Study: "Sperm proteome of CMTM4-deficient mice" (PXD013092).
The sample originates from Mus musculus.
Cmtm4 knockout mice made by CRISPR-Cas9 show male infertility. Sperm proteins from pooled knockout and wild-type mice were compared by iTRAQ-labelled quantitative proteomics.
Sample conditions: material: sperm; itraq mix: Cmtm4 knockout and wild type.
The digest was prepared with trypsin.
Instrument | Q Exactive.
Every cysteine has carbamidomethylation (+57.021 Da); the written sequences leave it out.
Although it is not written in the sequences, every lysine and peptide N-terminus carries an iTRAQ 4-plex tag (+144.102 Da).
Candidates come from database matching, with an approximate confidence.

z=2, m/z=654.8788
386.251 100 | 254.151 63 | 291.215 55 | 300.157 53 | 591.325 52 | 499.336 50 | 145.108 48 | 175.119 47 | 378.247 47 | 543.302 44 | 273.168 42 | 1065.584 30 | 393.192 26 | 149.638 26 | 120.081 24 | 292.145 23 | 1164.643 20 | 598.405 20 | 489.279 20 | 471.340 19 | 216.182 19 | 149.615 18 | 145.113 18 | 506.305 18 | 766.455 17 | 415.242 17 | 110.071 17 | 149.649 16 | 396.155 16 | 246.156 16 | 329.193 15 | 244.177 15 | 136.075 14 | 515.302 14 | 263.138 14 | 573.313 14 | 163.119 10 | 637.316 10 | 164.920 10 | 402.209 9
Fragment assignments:
- y1 +K, 291.22
- y2 +S, 378.25
- y3 +Q, 506.31
- y5 +IF, 766.46
- y8 +GNQ, 1065.58
- b1 +V, 244.18
- b3 +GN, 415.24
- b4 +Q, 543.30
- y3-NH3, 489.28
- a1, 216.18
- a4, 515.30
- immonium F, 120.08
- whole tag, 145.11
What it could be:
1. VGNQIFQSK [0.99]
Chemical formula: C53[13C]6H97N15[15N]2O16; Monoisotopic mass: 1307.7441 Da; Precursor mass error: -0.8 ppm; Bonds covered: 6 of 8; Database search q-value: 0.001; Taxon: Mus musculus; Order not fixed by the main ion series: G2-N3, I5-F6